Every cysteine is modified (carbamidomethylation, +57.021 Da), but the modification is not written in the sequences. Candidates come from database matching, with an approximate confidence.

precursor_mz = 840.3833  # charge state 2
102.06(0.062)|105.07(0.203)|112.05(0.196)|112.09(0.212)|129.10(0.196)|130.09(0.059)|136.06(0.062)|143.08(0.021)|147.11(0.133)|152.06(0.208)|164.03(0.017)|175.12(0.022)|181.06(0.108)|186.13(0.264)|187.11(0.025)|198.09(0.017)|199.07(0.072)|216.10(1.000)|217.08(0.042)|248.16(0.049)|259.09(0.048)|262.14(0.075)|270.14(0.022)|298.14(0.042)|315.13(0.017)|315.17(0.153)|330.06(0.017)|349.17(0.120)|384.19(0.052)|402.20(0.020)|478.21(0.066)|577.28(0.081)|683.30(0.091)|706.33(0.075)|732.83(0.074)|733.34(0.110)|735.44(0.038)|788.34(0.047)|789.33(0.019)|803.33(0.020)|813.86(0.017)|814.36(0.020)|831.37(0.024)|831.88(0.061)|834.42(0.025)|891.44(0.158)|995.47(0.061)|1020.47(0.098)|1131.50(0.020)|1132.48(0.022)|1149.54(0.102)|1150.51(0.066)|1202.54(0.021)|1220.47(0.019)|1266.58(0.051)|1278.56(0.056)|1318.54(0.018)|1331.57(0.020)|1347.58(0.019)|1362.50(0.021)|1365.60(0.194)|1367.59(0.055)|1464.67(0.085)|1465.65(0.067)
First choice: SQVSEEEGKEVESDK (99%)
Molecular formula: C67H110N18O32
Calculated mass: 1678.7534 Da
Mass error: -0.8 ppm
Bond coverage: 13 of 14
Protein: Protein 4.1 (EPB41, P11171)
Protein positions: 92-106
Species: Homo sapiens
Stretches of unproven order: S1-Q2
Assigned peaks:
  147.11 y1+
  262.14 y2+
  349.17 y3+
  478.21 y4+
  577.28 y5+
  706.33 y6+
  834.42 y7+
  891.44 y8+
  1020.47 y9+
  1149.54 y10+
  1278.56 y11+
  1365.60 y12+
  683.30 y12++
  1464.67 y13+
  732.83 y13++
  216.10 b2+
  315.17 b3+
  402.20 b4+
  789.33 b7+
  1202.54 b11+
  1331.57 b12+
  129.10 y1-H2O+
  130.09 y1-NH3+
  1131.50 y10-H2O+
  1132.48 y10-NH3+
  1347.58 y12-H2O+
  788.34 y14-NH3++
  198.09 b2-H2O+
  199.07 b2-NH3+
  298.14 b3-NH3+
  384.19 b4-H2O+
  831.37 p-H2O++
  831.88 p-NH3++
  187.11 VS internal
  217.08 SE internal
  259.09 EE internal
  102.06 Imm-E
  733.34 y13++ iso1

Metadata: Source species: Homo sapiens. Note that fragmentation was by HCD.